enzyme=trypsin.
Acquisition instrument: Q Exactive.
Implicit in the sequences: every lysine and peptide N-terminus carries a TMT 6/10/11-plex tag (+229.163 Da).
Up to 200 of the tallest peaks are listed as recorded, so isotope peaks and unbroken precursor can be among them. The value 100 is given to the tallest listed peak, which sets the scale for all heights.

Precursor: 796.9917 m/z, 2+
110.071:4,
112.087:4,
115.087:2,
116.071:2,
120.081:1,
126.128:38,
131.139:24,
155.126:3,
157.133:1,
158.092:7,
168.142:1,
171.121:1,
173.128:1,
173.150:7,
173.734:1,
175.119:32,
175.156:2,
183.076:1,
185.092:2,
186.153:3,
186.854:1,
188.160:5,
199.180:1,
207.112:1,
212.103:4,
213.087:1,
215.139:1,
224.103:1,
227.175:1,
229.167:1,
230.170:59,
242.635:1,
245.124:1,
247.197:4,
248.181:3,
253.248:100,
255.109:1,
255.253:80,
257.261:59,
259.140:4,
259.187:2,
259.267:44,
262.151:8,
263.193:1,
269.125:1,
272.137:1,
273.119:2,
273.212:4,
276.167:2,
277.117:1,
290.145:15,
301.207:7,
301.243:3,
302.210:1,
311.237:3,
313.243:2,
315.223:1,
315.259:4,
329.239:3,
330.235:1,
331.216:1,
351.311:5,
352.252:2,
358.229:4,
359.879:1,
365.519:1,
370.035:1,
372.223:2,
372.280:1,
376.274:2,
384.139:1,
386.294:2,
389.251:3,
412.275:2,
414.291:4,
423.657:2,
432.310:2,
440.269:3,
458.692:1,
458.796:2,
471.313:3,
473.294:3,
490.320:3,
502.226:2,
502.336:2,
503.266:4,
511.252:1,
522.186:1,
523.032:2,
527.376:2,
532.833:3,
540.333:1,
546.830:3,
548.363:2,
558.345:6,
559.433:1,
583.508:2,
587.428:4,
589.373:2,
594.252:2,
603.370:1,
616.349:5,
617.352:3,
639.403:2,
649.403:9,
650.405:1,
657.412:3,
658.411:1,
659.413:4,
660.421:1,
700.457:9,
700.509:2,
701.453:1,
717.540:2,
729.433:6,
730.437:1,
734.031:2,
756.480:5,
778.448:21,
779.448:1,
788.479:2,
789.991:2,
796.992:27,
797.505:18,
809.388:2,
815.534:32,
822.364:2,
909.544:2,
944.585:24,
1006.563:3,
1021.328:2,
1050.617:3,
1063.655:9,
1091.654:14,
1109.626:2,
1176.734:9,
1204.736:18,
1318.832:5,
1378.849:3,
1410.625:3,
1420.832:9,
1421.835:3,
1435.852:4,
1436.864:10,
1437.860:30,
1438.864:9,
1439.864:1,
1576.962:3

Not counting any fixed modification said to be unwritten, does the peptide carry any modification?
The answer is no.

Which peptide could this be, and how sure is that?
#1 KLDEFLLTR | very high, 99%

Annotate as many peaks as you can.
m/z 112.087: immonium R-17
m/z 120.081: immonium F
m/z 126.128: tag reporter
m/z 131.139: tag reporter
m/z 158.092: y1-17
m/z 175.119: y1
m/z 230.170: whole tag
m/z 259.140: y2-17
m/z 276.167: y2
m/z 372.223: y3-17
m/z 389.251: y3
m/z 502.336: y4
m/z 559.433: a1
m/z 587.428: b1
m/z 649.403: y5
m/z 650.405: y5 isotope
m/z 659.413: b7^2+
m/z 700.509: b2
m/z 778.448: y6
m/z 779.448: y6 isotope
m/z 788.479: parent-17^2+
m/z 796.992: parent^2+
m/z 815.534: b3
m/z 944.585: b4
m/z 1006.563: y8
m/z 1063.655: a5
m/z 1091.654: b5
m/z 1176.734: a6
m/z 1204.736: b6

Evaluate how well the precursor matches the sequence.
A theoretical m/z of 796.9924 puts the error at -0.9 ppm.

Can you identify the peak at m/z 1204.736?
mz=1204.736; ion=b6; description=the first 6 residues (KLDEFL), charge 1+

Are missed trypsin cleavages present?
The missed-cleavage count is 1, with no cut after K1.

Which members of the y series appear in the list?
y1, y2, y3, y4, y5, y6 and y8.